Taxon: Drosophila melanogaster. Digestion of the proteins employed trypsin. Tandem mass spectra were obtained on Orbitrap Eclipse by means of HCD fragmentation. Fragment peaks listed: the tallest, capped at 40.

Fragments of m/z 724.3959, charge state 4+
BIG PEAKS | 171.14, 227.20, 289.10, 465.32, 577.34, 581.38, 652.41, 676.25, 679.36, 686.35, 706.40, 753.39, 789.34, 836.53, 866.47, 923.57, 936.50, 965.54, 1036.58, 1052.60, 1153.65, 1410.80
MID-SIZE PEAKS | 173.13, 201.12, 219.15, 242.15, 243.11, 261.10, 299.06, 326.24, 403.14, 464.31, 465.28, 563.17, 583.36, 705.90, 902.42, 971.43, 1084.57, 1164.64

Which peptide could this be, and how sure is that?
[Carbamidomethyl]-AC[Carbamidomethyl]NC[Carbamidomethyl]LLLKVNQIGTVTESIAAHLLAK (prob. 0.90)

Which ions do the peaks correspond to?
1153.65 is y11, 923.57 is y9, 652.41 is y6, 789.34 is b6, 577.34 is y11 2+, 1052.60 is y10, 676.25 is b5, 289.10 is b2, 686.35 is b11 2+, 1410.80 is y14, 836.53 is y8, 706.40 is y14 2+ iso1, 581.38 is y5, 902.42 is b7, 563.17 is b4, 201.12 is y2-NH3, 243.11 is int NQ, 705.90 is y14 2+, 242.15 is int QI, 403.14 is b3, 261.10 is a2

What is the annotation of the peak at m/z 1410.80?
The peak at m/z 1410.80 is assigned to y14, which represents the last 14 residues (GTVTESIAAHLLAK), charge 1+.